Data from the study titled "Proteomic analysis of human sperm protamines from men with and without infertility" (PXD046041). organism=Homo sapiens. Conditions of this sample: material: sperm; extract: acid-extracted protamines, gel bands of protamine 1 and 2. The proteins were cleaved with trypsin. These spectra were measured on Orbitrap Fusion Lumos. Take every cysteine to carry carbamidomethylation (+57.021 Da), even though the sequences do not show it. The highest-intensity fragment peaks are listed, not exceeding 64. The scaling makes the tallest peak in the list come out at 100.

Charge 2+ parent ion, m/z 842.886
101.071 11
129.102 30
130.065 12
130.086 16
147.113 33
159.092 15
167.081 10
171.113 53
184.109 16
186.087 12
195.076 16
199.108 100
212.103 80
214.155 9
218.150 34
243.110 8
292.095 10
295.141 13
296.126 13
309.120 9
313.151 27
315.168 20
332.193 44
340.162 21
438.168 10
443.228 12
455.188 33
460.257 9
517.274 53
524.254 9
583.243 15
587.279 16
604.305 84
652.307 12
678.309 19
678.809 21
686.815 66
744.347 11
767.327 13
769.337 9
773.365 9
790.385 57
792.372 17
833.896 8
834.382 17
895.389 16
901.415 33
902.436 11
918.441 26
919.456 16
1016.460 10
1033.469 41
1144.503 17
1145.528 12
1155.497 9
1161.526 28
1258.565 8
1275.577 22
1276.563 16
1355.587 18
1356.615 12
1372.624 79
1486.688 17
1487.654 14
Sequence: TPNPNQDQWSGQNAK (very high)
Modified residues: none
Intensity explained: 84%
Bonds covered: 14 of 14
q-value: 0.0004
Protein: Semenogelin-2 (SEMG2, Q02383)
Protein positions: 510-524
Peptide ends: one end was not made by the enzyme
Order not shown by the fragments: none
Annotated peaks: b2+ 199.108, y6+ 604.305, internal-PN 212.103, y12+ 1372.624, y12++ 686.815, y7+ 790.385, y5+ 517.274, a2+ 171.113, y3+ 332.193, y9+ 1033.469, y2+ 218.150, y8-NH3+ 901.415, internal-PNQD 455.188, y1+ 147.113, y1-H2O+ 129.102, y10+ 1161.526, b3+ 313.151, y8+ 918.441, y11+ 1275.577, y12-NH3++ 13C 678.809, internal-PNQ 340.162, y3-NH3+ 315.168, y12-NH3++ 678.309, y12-NH3+ 1355.587, y14++ 792.372, y10-NH3+ 1144.503, prec-NH3++ 834.382, y1-NH3+ 130.086, internal-PN-CO 184.109, b8+ 895.389, y6-NH3+ 587.279, imm. W 159.092, b7+ 767.327, b3-NH3+ 296.126, b3-H2O+ 295.141, b6+ 652.307, internal-GQ 186.087, y4-NH3+ 443.228, imm. Q 101.071, y7-NH3+ 773.365, b5+ 524.254, y4+ 460.257, internal-NQ 243.110